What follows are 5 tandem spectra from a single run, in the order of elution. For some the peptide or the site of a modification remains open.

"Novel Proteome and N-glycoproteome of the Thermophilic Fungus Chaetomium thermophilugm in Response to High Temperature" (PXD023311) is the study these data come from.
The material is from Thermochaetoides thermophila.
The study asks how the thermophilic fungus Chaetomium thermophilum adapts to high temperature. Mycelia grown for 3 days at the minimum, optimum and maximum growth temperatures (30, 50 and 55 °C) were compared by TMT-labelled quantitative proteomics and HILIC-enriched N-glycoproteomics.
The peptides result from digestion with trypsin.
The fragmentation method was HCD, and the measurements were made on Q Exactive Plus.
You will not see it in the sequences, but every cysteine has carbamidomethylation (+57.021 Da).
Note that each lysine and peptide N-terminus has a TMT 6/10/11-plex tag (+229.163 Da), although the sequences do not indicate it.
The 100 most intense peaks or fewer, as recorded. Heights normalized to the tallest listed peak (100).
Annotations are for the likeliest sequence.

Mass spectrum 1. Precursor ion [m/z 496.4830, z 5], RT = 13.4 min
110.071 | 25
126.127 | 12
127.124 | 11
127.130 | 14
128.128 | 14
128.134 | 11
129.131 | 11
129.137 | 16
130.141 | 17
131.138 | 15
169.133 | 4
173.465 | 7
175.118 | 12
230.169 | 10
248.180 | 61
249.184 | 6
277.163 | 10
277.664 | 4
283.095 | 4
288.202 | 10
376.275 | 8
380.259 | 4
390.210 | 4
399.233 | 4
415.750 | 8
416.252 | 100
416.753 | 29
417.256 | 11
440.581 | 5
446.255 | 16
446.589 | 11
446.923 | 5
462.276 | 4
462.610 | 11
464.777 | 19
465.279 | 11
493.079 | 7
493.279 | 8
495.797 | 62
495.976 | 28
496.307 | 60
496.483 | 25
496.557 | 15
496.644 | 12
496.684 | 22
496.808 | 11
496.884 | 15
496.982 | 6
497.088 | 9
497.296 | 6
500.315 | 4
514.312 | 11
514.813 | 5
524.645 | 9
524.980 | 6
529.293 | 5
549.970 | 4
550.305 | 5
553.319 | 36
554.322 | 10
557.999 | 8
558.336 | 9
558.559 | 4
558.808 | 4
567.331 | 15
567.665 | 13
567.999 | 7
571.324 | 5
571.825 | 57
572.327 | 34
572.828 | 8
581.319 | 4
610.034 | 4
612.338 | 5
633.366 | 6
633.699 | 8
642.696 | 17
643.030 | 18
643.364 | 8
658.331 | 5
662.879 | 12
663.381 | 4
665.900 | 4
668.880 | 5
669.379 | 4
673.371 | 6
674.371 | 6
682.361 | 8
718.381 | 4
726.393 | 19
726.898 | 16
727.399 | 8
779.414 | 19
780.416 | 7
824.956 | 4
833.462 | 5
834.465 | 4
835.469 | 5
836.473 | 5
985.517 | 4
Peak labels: no ion series assigned
Match: not identified

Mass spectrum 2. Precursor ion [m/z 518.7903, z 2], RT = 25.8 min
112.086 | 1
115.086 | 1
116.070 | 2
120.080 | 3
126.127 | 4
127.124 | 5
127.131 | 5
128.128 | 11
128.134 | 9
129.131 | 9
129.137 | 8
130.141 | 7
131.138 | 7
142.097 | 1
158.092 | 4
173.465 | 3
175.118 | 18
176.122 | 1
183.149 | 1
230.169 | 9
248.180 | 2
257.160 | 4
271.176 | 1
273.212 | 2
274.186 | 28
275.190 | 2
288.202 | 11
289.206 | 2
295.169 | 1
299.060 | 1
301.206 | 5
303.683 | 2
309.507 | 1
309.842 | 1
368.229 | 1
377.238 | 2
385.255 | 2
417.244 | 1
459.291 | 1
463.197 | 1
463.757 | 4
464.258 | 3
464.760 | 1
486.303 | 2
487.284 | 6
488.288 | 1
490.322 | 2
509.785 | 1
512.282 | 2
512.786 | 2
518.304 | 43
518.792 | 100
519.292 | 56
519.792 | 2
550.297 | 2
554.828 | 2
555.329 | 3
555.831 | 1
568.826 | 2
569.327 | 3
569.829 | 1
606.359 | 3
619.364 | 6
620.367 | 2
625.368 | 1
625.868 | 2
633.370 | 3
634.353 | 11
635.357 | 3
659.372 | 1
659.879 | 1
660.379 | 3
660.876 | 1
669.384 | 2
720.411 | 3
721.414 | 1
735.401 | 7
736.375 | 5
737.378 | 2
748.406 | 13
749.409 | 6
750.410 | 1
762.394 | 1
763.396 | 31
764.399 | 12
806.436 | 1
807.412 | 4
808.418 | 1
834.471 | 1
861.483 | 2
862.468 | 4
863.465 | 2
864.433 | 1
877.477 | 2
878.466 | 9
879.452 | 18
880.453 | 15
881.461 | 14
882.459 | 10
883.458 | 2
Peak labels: no ion series assigned
Match: unknown

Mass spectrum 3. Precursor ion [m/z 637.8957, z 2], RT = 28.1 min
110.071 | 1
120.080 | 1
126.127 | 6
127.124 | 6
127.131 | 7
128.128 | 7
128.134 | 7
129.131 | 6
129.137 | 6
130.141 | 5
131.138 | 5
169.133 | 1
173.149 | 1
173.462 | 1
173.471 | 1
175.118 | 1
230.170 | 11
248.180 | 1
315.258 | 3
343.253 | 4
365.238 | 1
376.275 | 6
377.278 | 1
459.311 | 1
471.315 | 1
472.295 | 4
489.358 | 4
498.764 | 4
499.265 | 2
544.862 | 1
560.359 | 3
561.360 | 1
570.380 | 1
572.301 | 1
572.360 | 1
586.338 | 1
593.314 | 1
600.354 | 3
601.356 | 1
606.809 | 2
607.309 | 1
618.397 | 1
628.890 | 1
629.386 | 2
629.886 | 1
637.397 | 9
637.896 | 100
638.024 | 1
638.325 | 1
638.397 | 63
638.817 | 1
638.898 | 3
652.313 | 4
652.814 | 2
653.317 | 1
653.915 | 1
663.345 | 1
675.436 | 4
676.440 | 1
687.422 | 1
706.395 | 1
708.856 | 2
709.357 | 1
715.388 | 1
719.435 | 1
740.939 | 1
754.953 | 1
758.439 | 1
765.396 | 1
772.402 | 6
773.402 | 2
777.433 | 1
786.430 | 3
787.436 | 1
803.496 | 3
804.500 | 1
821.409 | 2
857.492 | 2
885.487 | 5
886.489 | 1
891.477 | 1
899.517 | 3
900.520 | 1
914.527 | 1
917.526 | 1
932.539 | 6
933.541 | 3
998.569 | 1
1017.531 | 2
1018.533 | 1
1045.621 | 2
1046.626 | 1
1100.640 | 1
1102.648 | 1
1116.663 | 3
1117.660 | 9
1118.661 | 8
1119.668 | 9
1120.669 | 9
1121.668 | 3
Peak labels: parent^2+ at 637.896 | parent^2+ iso1 at 638.397 | intact tag at 230.170 | reporter at 128.128 | reporter at 127.131 | reporter at 128.134 | y(1) at 376.275 | reporter at 129.131 | reporter at 127.124 | reporter at 129.137 | reporter at 126.127 | reporter at 131.138 | reporter at 130.141 | b(2) at 472.295 | y(3) at 675.436 | y(2) at 489.358 | b(4) at 600.354 | b(5) at 786.430 | y(5) at 803.496 | b(6) at 899.517 | parent^2+ iso2 at 638.898 | parent-NH3^2+ at 629.386 | b(5) iso1 at 787.436 | a(5) at 758.439 | y(5) iso1 at 804.500 | parent-NH3^2+ iso1 at 629.886 | b(6) iso1 at 900.520 | y(3) iso1 at 676.440 | parent-H2O^2+ at 628.890 | a(4) at 572.360 | y(1) iso1 at 377.278 | b(4) iso1 at 601.356
Match: EIGAWLK (60%) or anything else (40%)

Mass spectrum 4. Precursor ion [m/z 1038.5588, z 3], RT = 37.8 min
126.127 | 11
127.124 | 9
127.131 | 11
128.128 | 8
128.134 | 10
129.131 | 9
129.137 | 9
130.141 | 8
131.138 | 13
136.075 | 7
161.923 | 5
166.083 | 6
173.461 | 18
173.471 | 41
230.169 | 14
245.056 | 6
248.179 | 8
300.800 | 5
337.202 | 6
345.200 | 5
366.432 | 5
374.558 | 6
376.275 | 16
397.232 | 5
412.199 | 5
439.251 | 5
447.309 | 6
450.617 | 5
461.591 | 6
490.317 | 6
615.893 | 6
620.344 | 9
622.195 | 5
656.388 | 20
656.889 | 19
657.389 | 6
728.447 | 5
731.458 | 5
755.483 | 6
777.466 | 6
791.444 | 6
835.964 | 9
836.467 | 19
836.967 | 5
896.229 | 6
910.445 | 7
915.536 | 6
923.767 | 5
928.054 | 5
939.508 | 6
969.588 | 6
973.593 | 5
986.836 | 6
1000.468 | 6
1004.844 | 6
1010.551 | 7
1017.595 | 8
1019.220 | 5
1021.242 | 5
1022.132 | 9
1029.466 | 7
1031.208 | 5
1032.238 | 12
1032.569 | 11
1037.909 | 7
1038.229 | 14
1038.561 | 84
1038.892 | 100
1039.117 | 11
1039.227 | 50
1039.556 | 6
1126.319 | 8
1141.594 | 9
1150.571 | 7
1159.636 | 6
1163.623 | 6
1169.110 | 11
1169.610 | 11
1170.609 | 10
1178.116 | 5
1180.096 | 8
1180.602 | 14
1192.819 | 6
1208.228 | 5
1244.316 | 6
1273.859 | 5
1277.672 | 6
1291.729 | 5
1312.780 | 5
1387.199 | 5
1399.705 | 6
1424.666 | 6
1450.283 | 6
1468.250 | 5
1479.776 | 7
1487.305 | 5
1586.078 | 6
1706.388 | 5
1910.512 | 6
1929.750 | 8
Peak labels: no ion series assigned
Match: no confident match

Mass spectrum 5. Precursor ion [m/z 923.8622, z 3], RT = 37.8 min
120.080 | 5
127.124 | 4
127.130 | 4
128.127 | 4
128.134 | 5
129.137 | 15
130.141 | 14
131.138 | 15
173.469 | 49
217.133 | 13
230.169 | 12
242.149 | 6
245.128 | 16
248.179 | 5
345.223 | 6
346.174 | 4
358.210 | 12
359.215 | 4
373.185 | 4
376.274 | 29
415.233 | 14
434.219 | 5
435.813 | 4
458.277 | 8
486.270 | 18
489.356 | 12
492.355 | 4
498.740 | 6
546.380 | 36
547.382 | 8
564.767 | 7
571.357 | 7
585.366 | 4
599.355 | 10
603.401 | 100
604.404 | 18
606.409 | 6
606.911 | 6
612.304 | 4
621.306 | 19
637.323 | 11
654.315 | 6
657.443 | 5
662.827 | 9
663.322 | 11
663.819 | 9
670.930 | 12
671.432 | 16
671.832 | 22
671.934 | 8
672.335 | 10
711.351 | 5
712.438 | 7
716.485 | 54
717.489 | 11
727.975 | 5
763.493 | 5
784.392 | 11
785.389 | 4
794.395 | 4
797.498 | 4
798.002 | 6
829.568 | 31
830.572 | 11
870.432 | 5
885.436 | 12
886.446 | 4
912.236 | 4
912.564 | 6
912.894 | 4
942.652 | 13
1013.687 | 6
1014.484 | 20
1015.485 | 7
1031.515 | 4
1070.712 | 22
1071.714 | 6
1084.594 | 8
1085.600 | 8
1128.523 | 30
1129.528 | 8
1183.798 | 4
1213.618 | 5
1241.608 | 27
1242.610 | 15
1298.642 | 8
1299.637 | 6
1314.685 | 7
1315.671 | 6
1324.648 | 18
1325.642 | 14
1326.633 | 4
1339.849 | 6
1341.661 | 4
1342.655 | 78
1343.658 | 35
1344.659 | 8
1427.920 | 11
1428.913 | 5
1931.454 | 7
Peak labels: no ion series assigned
Match: unknown